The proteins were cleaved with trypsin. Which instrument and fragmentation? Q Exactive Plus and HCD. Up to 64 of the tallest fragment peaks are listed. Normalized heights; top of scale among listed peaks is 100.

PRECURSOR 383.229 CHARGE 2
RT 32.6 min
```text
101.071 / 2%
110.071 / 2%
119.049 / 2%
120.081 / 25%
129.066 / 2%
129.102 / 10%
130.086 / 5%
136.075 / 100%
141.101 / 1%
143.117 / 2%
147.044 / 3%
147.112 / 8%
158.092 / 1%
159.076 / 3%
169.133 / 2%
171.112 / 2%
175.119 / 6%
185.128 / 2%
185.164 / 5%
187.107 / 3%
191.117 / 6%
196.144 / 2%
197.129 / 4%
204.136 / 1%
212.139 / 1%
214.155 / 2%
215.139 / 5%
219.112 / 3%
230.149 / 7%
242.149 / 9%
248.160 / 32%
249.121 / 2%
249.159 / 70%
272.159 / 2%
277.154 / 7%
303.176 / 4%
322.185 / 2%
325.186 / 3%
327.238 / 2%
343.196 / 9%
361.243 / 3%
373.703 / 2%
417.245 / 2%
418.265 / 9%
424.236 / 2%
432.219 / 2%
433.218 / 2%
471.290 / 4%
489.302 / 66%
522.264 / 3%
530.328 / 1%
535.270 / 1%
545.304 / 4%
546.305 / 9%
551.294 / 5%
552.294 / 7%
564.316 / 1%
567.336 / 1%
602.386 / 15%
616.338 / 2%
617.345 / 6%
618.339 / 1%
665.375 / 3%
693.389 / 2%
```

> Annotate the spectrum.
[(147.112, "y1"), (248.160, "y2"), (361.243, "y3"), (418.265, "y4"), (489.302, "y5"), (602.386, "y6"), (277.154, "b2"), (129.102, "y1-H2O"), (130.086, "y1-NH3"), (230.149, "y2-H2O"), (471.290, "y5-H2O"), (249.159, "a2"), (101.071, "int AG-CO"), (129.066, "int AG"), (143.117, "int GI-CO"), (171.112, "int GI"), (185.128, "int IA"), (197.129, "int IT-H2O"), (215.139, "int IT"), (242.149, "int IAG"), (272.159, "int GIT"), (343.196, "int AGIT"), (136.075, "immonium Y")]

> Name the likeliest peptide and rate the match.
YIAGITK
Confidence in the match: 99%

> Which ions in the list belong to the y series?
y1, y2, y3, y4, y5 and y6.

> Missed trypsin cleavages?
Zero.